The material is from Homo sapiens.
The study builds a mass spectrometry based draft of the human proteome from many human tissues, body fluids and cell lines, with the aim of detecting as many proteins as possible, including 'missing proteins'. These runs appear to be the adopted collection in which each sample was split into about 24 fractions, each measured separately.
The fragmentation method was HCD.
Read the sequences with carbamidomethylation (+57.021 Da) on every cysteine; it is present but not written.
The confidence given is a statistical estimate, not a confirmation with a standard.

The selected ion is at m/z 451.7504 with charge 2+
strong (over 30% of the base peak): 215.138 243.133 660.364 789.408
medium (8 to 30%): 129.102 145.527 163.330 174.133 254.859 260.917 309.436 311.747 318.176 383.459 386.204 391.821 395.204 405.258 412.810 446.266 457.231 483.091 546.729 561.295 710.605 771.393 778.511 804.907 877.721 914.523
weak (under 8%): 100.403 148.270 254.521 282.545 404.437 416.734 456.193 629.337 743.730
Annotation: 129.102 = y1-18; 215.138 = a2; 243.133 = b2; 318.176 = y3; 386.204 = y7-18^2+; 395.204 = y7^2+; 446.266 = y4; 457.231 = b4; 561.295 = y5; 660.364 = y6; 771.393 = y7-18; 789.408 = y7
Top candidate: IEVDKNGK
How sure: 75%
Alternatives: LEVN(deam)KGNK (5%); something unlisted (20%)
Neutral mass: 901.486 Da